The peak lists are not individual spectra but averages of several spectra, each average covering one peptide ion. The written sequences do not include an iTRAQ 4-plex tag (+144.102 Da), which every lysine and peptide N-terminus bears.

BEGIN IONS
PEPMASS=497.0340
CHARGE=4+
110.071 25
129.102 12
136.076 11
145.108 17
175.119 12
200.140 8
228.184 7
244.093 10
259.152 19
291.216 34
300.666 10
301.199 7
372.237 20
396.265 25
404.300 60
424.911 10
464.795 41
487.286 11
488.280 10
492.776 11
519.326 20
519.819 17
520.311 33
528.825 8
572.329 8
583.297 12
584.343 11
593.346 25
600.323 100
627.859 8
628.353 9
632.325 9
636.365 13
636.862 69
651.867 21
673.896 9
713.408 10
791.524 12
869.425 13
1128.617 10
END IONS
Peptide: NLNNLSEQHKDLK
Certainty: very high
Competing matches: none in contention
Elemental formula: C77[13C]9H145N24[15N]3O26; Calculated monoisotopic mass: 1984.1067 Da; Intensity explained: 78%; Bonds covered: 11 of 12
Fragment ions:
m/z 110.071: Imm-H
m/z 145.108: whole tag
m/z 259.152: b1
m/z 291.216: y1
m/z 372.237: b2
m/z 396.265: y4++
m/z 404.300: y2
m/z 424.911: y8+++
m/z 464.795: y5++
m/z 492.776: parent-NH3++++
m/z 519.326: y3
m/z 519.819: y6-H2O++
m/z 520.311: y6-NH3++
m/z 528.825: y6++
m/z 572.329: a4
m/z 583.297: b4-NH3
m/z 584.343: y7-H2O++
m/z 593.346: y7++
m/z 600.323: b4
m/z 627.859: y8-H2O++
m/z 628.353: y8-NH3++
m/z 636.862: y8++
m/z 713.408: b5
m/z 791.524: y4

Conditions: The sample comes from Plasmodium falciparum. Fragment ions were generated by HCD.